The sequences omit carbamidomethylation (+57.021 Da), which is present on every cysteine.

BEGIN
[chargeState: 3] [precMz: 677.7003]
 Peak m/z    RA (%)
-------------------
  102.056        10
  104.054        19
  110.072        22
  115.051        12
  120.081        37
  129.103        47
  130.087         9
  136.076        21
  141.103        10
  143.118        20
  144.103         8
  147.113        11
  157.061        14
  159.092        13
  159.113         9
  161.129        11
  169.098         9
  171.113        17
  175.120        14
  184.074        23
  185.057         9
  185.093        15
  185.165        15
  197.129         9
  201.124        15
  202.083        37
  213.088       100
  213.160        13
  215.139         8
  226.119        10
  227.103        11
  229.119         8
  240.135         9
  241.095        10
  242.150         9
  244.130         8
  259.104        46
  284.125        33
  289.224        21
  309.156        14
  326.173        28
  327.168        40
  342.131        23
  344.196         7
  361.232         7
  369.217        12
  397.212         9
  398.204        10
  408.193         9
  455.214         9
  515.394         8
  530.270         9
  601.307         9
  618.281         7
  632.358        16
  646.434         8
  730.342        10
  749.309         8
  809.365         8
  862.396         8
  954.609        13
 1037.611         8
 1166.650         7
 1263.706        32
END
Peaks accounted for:
m/z 102.06: immonium E
m/z 104.05: immonium M
m/z 129.10: y1-18
m/z 130.09: y1-17
m/z 136.08: immonium Y
m/z 147.11: y1
m/z 184.07: b2-18
m/z 185.06: b2-17
m/z 202.08: b2
m/z 241.10: b3-18
m/z 242.15: int GLA
m/z 259.10: b3
m/z 284.13: int APD
m/z 289.22: y2
m/z 326.17: int PDL
m/z 342.13: int PED
m/z 397.21: int LAPD
m/z 455.21: int DLPE
m/z 515.39: y4
m/z 618.28: int PEDLY
m/z 632.36: y10^2
m/z 646.43: y5
m/z 1037.61: y8
m/z 1166.65: y9
m/z 1263.71: y10
Call: SNGLAPDLPEDLYMLIK(me)K, probability 0.85; else SNGLAPDLPEDLYMLIKK(me), probability 0.05
The site of the modification is ambiguous.
Modifications: methylation on K17
Theoretical neutral mass: 2030.0758 Da
Precursor error: +1.6 ppm
Explained intensity: 44%
Bond coverage: 9 of 17
From protein: 40S ribosomal protein S13 (NCU03038, Q7SDH0)
Residues: 77-94
Species: Neurospora crassa
Measured neutral mass: 2030.079 Da
Order not fixed by the main ion series: S1-N2, L4-L8, D11-Y13

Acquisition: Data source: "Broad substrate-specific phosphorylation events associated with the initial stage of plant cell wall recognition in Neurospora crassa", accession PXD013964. The sample was obtained from Neurospora crassa. Enzyme used for proteolysis: trypsin. The spectra were recorded on Q Exactive.